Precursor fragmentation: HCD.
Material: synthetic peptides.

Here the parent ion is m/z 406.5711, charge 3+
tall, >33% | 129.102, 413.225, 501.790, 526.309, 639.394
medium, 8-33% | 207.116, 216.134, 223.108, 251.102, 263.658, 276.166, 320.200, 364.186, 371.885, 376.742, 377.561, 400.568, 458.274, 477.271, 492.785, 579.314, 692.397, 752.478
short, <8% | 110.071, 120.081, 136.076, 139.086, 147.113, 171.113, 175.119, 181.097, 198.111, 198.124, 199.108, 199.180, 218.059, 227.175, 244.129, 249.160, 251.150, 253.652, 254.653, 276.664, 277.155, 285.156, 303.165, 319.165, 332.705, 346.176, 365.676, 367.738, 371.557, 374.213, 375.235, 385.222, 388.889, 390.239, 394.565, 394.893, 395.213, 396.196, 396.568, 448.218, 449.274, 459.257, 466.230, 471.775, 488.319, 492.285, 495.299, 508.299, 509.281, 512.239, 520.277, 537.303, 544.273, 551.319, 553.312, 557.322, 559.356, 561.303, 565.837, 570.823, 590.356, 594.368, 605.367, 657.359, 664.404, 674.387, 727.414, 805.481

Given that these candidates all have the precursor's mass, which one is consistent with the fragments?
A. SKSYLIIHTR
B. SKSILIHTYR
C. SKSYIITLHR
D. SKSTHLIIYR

The answer is A, SKSYLIIHTR.

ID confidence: 99%
Peak annotations: 110.071 (immonium H) | 136.076 (immonium Y) | 175.119 (y1) | 198.111 (y3-H2O²⁺) | 198.124 (b2-H2O) | 199.108 (b2-NH3) | 199.180 (internal LI-CO) | 207.116 (y3²⁺) | 216.134 (b2) | 223.108 (internal SY-CO) | 227.175 (internal LI) | 249.160 (internal YL-CO) | 251.102 (internal SY) | 251.150 (internal IH) | 254.653 (y4-H2O²⁺) | 263.658 (y4²⁺) | 276.166 (y2) | 277.155 (internal YL) | 285.156 (b3-H2O) | 303.165 (b3) | 320.200 (y5²⁺) | 346.176 (internal SYL-H2O) | 364.186 (internal SYL) | 367.738 (y6-H2O²⁺) | 376.742 (y6²⁺) | 377.561 (y9³⁺) | 390.239 (internal YLI) | 395.213 (y3-H2O) | 396.196 (y3-NH3) | 400.568 (p-H2O³⁺) | 413.225 (y3) | 448.218 (b4-H2O) | 458.274 (y7²⁺) | 466.230 (b4) | 471.775 (b8²⁺) | 477.271 (internal SYLI) | 492.285 (internal KSYL) | 492.785 (y8-H2O²⁺) | 501.790 (y8²⁺) | 508.299 (y4-H2O) | 509.281 (y4-NH3) | 526.309 (y4) | 551.319 (a5) | 557.322 (y9-NH3²⁺) | 561.303 (b5-H2O) | 565.837 (y9²⁺) | 579.314 (b5) | 639.394 (y5) | 664.404 (a6) | 674.387 (b6-H2O) | 692.397 (b6) | 752.478 (y6) | 805.481 (b7)